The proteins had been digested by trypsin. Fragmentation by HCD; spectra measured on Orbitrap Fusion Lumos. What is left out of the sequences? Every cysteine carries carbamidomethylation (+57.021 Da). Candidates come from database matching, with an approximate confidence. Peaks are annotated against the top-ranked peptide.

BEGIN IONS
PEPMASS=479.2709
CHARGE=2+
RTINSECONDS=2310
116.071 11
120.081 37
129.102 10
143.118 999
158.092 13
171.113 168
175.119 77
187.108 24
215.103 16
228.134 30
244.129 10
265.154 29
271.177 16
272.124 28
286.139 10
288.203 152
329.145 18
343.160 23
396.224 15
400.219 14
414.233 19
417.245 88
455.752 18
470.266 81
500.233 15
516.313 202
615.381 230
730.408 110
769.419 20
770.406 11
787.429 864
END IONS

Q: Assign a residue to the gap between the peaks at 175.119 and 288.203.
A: The two peaks differ by 113.084; this matches leucine or isoleucine (L/I), residue mass 113.084.

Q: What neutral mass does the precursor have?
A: Taking the proton mass 1.00728 off the m/z and then multiplying by 2 gives 956.527 Da.

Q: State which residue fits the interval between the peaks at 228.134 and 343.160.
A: It works out to 115.026, which fits aspartate (D) (residue mass 115.027).

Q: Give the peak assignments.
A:
- 175.119: y1 +R
- 288.203: y2 +I
- 417.245: y3 +E
- 516.313: y4 +V
- 615.381: y5 +V
- 730.408: y6 +D
- 787.429: y7 +G
- 171.113: b2 +GI
- 228.134: b3 +G
- 343.160: b4 +D
- 158.092: y1-NH3
- 271.177: y2-NH3
- 400.219: y3-NH3
- 769.419: y7-H2O
- 770.406: y7-NH3
- 143.118: a2
- 470.266: p-H2O 2+
- 187.108: internal DV-CO
- 215.103: internal DV
- 272.124: internal GDV
- 286.139: internal IGD

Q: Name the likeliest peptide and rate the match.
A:
  GIGDVVEIR	99%

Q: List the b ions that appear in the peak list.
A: b2, b3 and b4.